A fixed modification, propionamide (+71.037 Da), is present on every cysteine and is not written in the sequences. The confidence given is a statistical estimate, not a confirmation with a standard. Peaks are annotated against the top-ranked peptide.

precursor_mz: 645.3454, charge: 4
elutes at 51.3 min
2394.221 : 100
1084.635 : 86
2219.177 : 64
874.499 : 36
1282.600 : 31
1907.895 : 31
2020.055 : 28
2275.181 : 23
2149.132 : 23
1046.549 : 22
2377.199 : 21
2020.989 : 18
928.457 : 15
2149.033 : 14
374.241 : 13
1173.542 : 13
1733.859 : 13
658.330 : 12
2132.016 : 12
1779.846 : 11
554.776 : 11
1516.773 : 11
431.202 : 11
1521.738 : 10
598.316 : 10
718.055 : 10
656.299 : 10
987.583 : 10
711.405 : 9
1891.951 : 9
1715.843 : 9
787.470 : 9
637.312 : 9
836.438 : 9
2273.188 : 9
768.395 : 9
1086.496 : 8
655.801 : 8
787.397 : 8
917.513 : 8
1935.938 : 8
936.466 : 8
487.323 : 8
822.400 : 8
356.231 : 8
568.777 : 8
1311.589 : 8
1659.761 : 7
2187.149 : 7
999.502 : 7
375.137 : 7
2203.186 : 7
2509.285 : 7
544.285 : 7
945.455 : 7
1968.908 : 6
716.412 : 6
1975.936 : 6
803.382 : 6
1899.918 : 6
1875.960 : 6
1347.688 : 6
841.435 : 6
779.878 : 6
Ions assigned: 374.241: y3+ | 487.323: y4+ | 787.470: y7+ | 874.499: y8+ | 987.583: y9+ | 1084.635: y10+ | 917.513: y16++ | 2149.132: y19+ | 2394.221: y21+ | 836.438: y22+++ | 356.231: y3-H2O+ | 2377.199: y21-NH3+ | 598.316: internal PLSATQ
Proposed peptides:
#1 ALCAEADRLQQSHPLSATQIQVK: 99%
Mods: only the fixed ones
Error: +7.4 ppm
Bond coverage: 10 of 22
From protein: Spectrin alpha chain, non-erythrocytic 1 (SPTAN1, Q13813)
Residues: 313-335
Protein's organism: Homo sapiens
Precursor neutral mass: 2577.352 Da

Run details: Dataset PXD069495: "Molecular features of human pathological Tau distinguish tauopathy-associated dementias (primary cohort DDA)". The sample was sourced from Homo sapiens. Sample conditions: material: cerebral cortex; clinical group: Alzheimer disease; extract: sarkosyl-insoluble fraction. The protease used was trypsin. Data were collected on timsTOF Pro.